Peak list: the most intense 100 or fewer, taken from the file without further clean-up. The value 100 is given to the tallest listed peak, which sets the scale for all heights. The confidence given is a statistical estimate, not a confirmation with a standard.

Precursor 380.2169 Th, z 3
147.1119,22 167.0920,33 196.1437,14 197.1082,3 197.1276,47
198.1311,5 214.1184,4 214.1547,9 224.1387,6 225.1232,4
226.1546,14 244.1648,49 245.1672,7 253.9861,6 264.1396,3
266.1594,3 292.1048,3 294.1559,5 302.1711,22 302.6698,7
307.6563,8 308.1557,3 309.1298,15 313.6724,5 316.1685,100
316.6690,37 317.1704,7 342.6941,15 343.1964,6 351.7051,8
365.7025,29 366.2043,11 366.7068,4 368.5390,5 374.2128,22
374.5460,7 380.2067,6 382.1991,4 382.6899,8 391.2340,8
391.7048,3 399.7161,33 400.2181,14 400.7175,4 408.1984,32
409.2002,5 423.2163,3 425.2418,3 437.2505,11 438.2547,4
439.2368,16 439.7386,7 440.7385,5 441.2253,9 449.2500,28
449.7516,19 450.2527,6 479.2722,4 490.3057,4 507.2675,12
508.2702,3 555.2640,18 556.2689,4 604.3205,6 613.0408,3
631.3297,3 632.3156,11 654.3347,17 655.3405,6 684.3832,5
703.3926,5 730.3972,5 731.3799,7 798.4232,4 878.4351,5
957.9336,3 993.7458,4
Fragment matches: 147.1119: y1 | 244.1648: y2 | 391.2340: y3 | 490.3057: y4 | 684.3832: y5 | 342.6941: y5++ | 798.4232: y6 | 399.7161: y6++ | 449.2500: y7++ | 226.1546: y2-H2O | 224.1387: b2-H2O | 225.1232: b2-NH3 | 437.2505: b4-H2O | 631.3297: b5-H2O | 632.3156: b5-NH3 | 316.1685: b5-H2O++ | 730.3972: b6-H2O | 731.3799: b6-NH3 | 365.7025: b6-H2O++ | 439.2368: b7-H2O++ | 214.1547: a2 | 374.2128: prec-H2O+++ | 214.1184: internal-VN | 266.1594: internal-H(+57.02)V-CO | 294.1559: internal-H(+57.02)V | 309.1298: internal-NH(+57.02) | 408.1984: internal-VNH(+57.02) | 441.2253: internal-H(+57.02)VF | 507.2675: internal-VNH(+57.02)V | 555.2640: internal-NH(+57.02)VF | 245.1672: y2 iso1 | 316.6690: b5-H2O++ iso1 | 317.1704: b5-H2O++ iso2 | 343.1964: y5++ iso1 | 366.2043: b6-H2O++ iso1 | 366.7068: b6-H2O++ iso2 | 374.5460: prec-H2O+++ iso1 | 400.2181: y6++ iso1 | 400.7175: y6++ iso2 | 409.2002: internal-VNH(+57.02) iso1 | 438.2547: b4-H2O iso1 | 439.7386: b7-H2O++ iso1 | 449.7516: y7++ iso1 | 450.2527: y7++ iso2 | 508.2702: internal-VNH(+57.02)V iso1 | 556.2689: internal-NH(+57.02)VF iso1
Likeliest peptide: QLVNH(+57.02)VFPK
Probability: 90%
Modifications: carbamidomethylation on H5 | Molecular formula: C53H83N15O13 | Calculated monoisotopic mass: 1137.6295 Da | Error: -0.5 ppm | Intensity explained: 72% | Order taken from the database: Q1-L2

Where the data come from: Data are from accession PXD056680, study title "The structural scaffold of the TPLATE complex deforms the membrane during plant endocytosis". The biological material was derived from Arabidopsis thaliana. Digestion of the proteins employed trypsin.